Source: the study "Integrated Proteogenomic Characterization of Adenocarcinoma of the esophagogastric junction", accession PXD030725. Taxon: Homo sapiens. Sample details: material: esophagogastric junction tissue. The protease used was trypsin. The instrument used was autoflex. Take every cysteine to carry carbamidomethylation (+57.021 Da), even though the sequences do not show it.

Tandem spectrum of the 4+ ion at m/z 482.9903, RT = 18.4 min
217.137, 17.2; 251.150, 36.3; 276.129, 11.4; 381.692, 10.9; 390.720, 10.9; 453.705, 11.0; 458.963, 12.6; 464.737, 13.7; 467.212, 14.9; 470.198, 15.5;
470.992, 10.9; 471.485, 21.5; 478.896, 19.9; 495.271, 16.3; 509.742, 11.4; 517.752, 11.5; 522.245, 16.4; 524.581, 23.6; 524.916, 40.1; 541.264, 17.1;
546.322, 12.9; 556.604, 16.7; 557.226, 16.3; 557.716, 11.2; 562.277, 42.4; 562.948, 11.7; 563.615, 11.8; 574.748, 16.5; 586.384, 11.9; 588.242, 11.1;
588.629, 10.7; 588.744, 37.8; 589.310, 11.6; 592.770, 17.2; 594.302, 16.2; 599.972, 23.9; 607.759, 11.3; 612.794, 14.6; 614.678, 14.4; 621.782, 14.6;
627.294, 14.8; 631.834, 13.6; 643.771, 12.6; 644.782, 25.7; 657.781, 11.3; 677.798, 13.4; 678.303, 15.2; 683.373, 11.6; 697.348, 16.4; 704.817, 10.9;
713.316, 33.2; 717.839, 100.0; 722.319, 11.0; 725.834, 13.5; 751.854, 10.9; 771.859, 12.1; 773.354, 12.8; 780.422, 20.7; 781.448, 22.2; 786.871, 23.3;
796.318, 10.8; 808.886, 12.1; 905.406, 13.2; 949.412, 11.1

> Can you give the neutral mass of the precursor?
That works out to 1927.932 Da: (m/z − 1.00728) × 4.

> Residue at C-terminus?
Lysine (K).

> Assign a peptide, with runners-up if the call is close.
MIIHHLDECPHSQALK - 99%

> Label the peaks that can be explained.
217.137: a2, 390.720: y7 2+, 478.896: y12 3+, 495.271: b4, 524.581: y13 3+, 524.916: y13 3+ M+1, 546.322: y5, 562.277: y14 3+, 592.770: y10 2+, 599.972: y15 3+, 717.839: y12 2+

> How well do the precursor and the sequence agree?
By calculation the m/z is 482.9922, which means an error of -3.9 ppm.

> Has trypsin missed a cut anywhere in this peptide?
No missed cleavages.

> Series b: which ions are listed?
b4.

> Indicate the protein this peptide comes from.
Anterior gradient protein 2 homolog (AGR2, O95994), residues 73 to 88.